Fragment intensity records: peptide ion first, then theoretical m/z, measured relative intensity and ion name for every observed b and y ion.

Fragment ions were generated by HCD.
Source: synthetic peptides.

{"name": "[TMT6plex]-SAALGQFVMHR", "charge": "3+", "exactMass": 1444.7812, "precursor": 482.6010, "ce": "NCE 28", "msms": [[175.119, 17, "y1"], [222.113, 4, "y3++"], [271.647, 9, "y4++"], [312.178, 20, "y2"], [317.202, 2, "b1"], [345.181, 22, "y5++"], [388.239, 9, "b2"], [409.211, 7, "y6++"], [437.721, 19, "y7++"], [443.218, 72, "y3"], [459.276, 100, "b3"], [494.263, 2, "y8++"], [542.287, 73, "y4"], [572.361, 75, "b4"], [629.382, 44, "b5"], [636.342, 2, "b10++"], [689.355, 72, "y5"], [757.441, 60, "b6"], [817.414, 9, "y6"], [874.435, 17, "y7"], [904.509, 14, "b7"], [1003.577, 2, "b8"], [1134.618, 2, "b9"]]}

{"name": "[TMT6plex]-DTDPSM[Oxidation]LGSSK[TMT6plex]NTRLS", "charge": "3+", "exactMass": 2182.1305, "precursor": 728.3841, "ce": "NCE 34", "msms": [[345.197, 13, "b1"], [375.235, 2, "y3"], [446.245, 4, "b2"], [474.295, 3, "y6++"], [476.283, 2, "y4"], [517.811, 4, "y7++"], [561.272, 100, "b3"], [589.838, 5, "y9++"], [590.326, 5, "y5"], [646.380, 6, "y10++"], [719.898, 4, "y11++"], [745.357, 6, "b5"], [811.940, 30, "y13++"], [854.435, 1, "b12++"], [892.392, 3, "b6"], [919.978, 1, "y15++"], [983.009, 12, "b14++"], [1005.476, 2, "b7"], [1178.669, 3, "y9"], [1291.753, 2, "y10"]]}

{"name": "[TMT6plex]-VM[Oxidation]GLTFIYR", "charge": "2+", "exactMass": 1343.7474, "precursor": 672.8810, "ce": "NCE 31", "msms": [[175.119, 100, "y1"], [329.239, 71, "b1"], [338.182, 14, "y2"], [435.248, 14, "y7++"], [598.335, 14, "y4"], [699.382, 14, "y5"], [747.427, 29, "b5"], [869.488, 43, "y7"], [894.496, 57, "b6"], [1007.580, 57, "b7"], [1016.523, 29, "y8"], [1170.643, 29, "b8"]]}

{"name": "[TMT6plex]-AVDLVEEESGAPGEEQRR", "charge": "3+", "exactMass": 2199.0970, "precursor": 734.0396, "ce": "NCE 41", "msms": [[175.119, 34, "y1"], [230.143, 14, "y3++"], [294.664, 9, "y4++"], [301.207, 22, "b1"], [331.220, 2, "y2"], [400.276, 14, "b2"], [436.223, 37, "y7++"], [459.279, 5, "y3"], [471.741, 7, "y8++"], [500.252, 6, "y9++"], [515.303, 93, "b3"], [543.768, 22, "y10++"], [588.321, 4, "y4"], [608.289, 9, "y11++"], [628.387, 100, "b4"], [672.811, 10, "y12++"], [727.455, 70, "b5"], [737.332, 4, "y13++"], [786.866, 5, "y14++"], [843.408, 28, "y15++"], [856.498, 45, "b6"], [871.438, 16, "y7"], [900.922, 5, "y16++"], [950.456, 6, "y17++"], [985.540, 21, "b7"], [999.497, 4, "y9"], [1013.500, 6, "b17++"], [1086.529, 6, "y10"], [1114.583, 5, "b8"], [1215.571, 4, "y11"], [1258.636, 2, "b10"], [1329.674, 2, "b11"], [1473.656, 1, "y13"]]}

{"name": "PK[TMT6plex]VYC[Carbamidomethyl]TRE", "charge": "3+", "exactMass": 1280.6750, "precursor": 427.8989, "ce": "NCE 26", "msms": [[148.060, 1, "y1"], [228.163, 20, "b2++"], [277.697, 37, "b3++"], [283.124, 3, "y4++"], [304.162, 1, "y2"], [359.228, 5, "b4++"], [364.655, 12, "y5++"], [405.209, 16, "y3"], [414.189, 5, "y6++"], [455.318, 91, "b2"], [554.386, 25, "b3"], [565.240, 92, "y4"], [592.818, 60, "y7++"], [717.450, 2, "b4"], [728.303, 100, "y5"], [827.372, 39, "y6"]]}

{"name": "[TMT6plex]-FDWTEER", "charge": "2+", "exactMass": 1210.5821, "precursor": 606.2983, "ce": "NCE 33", "msms": [[175.119, 58, "y1"], [304.162, 100, "y2"], [377.239, 11, "b1"], [433.204, 3, "y3"], [492.266, 76, "b2"], [534.252, 4, "y4"], [678.345, 15, "b3"], [720.331, 61, "y5"], [779.393, 26, "b4"], [835.358, 14, "y6"], [908.435, 70, "b5"], [1037.478, 30, "b6"]]}

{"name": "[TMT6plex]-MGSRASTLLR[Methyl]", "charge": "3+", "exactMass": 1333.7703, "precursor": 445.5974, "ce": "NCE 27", "msms": [[189.135, 62, "y1"], [302.219, 12, "y2"], [331.186, 46, "b4++"], [361.211, 9, "b1"], [366.705, 6, "b5++"], [415.303, 21, "y3"], [418.232, 9, "b2"], [460.745, 9, "b7++"], [487.791, 11, "y9++"], [505.264, 12, "b3"], [516.350, 22, "y4"], [517.287, 50, "b8++"], [573.829, 100, "b9++"], [603.382, 26, "y5"], [674.420, 30, "y6"], [1033.566, 3, "b8"]]}

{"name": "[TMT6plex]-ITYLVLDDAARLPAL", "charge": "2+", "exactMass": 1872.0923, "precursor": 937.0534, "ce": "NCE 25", "msms": [[300.192, 51, "y3"], [343.254, 77, "b1"], [413.276, 20, "y4"], [444.302, 35, "b2"], [569.377, 11, "y5"], [607.365, 28, "b3"], [640.414, 7, "y6"], [711.451, 100, "y7"], [720.449, 43, "b4"], [730.919, 45, "b11++"], [787.461, 68, "b12++"], [819.518, 53, "b5"], [826.478, 76, "y8"], [835.988, 15, "b13++"], [871.506, 49, "b14++"], [932.602, 23, "b6"], [941.505, 27, "y9"], [1047.629, 48, "b7"], [1054.589, 34, "y10"], [1153.658, 23, "y11"], [1162.656, 49, "b8"], [1266.742, 15, "y12"], [1304.730, 6, "b10"], [1429.805, 8, "y13"], [1460.831, 6, "b11"], [1530.853, 26, "y14"], [1573.915, 9, "b12"]]}

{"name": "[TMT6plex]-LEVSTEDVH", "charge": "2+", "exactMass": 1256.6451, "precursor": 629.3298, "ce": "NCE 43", "msms": [[156.077, 100, "y1"], [255.145, 12, "y2"], [343.254, 15, "b1"], [370.172, 2, "y3"], [472.297, 43, "b2"], [571.365, 18, "b3"], [658.397, 13, "b4"], [759.445, 5, "b5"], [888.488, 5, "b6"], [1003.515, 28, "b7"]]}

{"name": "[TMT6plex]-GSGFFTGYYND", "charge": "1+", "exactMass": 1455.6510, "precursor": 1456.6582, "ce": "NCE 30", "msms": [[287.192, 17, "b1"], [374.224, 22, "b2"], [431.245, 21, "b3"], [578.314, 87, "b4"], [725.382, 82, "b5"], [826.430, 61, "b6"], [883.451, 77, "b7"], [1046.514, 100, "b8"], [1209.578, 36, "b9"], [1323.621, 22, "b10"]]}

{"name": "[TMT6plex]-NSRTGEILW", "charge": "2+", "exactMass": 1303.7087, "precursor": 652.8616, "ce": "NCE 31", "msms": [[205.097, 43, "y1"], [318.181, 29, "y2"], [437.733, 71, "b6++"], [494.275, 57, "b7++"], [550.817, 100, "b8++"], [874.458, 43, "b6"], [987.542, 29, "b7"], [1100.626, 29, "b8"]]}

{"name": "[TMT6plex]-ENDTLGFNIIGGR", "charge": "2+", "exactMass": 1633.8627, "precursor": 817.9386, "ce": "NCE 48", "msms": [[175.119, 53, "y1"], [232.140, 11, "y2"], [289.162, 25, "y3"], [359.213, 39, "b1"], [402.246, 21, "y4"], [473.256, 21, "b2"], [515.330, 9, "y5"], [588.283, 100, "b3"], [629.373, 6, "y6"], [689.330, 53, "b4"], [776.441, 3, "y7"], [802.414, 21, "b5"], [833.463, 7, "y8"], [859.436, 55, "b6"], [946.547, 5, "y9"], [1006.504, 8, "b7"], [1047.595, 11, "y10"], [1120.547, 11, "b8"], [1162.621, 2, "y11"], [1276.664, 2, "y12"]]}

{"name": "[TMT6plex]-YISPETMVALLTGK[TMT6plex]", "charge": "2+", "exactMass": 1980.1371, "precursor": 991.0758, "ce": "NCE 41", "msms": [[376.276, 19, "y1"], [393.234, 100, "b1"], [433.297, 29, "y2"], [506.318, 49, "b2"], [534.345, 32, "y3"], [593.350, 44, "b3"], [647.429, 21, "y4"], [760.513, 16, "y5"], [819.445, 15, "b5"], [831.550, 19, "y6"], [920.493, 20, "b6"], [930.619, 8, "y7"], [1051.533, 19, "b7"], [1061.659, 3, "y8"], [1150.602, 11, "b8"], [1162.707, 3, "y9"], [1221.639, 13, "b9"], [1291.749, 1, "y10"], [1334.723, 5, "b10"], [1388.802, 5, "y11"], [1447.807, 1, "b11"], [1475.834, 3, "y12"], [1588.918, 1, "y13"]]}

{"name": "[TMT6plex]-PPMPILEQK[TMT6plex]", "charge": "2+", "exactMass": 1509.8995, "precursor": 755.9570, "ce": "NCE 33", "msms": [[327.223, 20, "b1"], [376.276, 56, "y1"], [424.276, 5, "b2"], [478.803, 4, "y6++"], [504.334, 72, "y2"], [555.316, 94, "b3"], [633.377, 39, "y3"], [652.369, 5, "b4"], [746.461, 46, "y4"], [765.453, 28, "b5"], [859.545, 6, "y5"], [878.537, 19, "b6"], [956.598, 100, "y6"], [1007.580, 32, "b7"], [1087.638, 11, "y7"], [1135.638, 10, "b8"], [1184.691, 65, "y8"]]}